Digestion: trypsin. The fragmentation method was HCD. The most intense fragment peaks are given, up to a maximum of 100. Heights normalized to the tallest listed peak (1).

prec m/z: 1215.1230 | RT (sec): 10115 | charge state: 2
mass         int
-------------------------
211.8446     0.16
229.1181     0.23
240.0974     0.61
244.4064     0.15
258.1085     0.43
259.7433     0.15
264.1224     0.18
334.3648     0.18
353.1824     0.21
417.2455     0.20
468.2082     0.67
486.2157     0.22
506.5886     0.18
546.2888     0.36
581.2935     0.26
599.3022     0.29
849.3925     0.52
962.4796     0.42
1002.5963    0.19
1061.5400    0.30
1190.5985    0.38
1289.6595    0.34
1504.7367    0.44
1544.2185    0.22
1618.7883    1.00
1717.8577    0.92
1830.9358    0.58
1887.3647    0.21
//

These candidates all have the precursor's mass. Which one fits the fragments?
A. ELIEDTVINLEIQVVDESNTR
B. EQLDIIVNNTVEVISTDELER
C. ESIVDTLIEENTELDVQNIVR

Result: B, EQLDIIVNNTVEVISTDELER.

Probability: 0.99
Ion assignments:
| m/z | ion |
|---|---|
| 417.2455 | y3 +LER |
| 546.2888 | y4 +E |
| 849.3925 | y7 +STD |
| 962.4796 | y8 +I |
| 1061.5400 | y9 +V |
| 1190.5985 | y10 +E |
| 1289.6595 | y11 +V |
| 1504.7367 | y13 +NT |
| 1618.7883 | y14 +N |
| 1717.8577 | y15 +V |
| 1830.9358 | y16 +I |
| 258.1085 | b2 +EQ |
| 486.2157 | b4 +LD |
| 599.3022 | b5 +I |
| 240.0974 | b2-H2O |
| 353.1824 | b3-H2O |
| 468.2082 | b4-H2O |
| 581.2935 | b5-H2O |
| 229.1181 | internal-LD |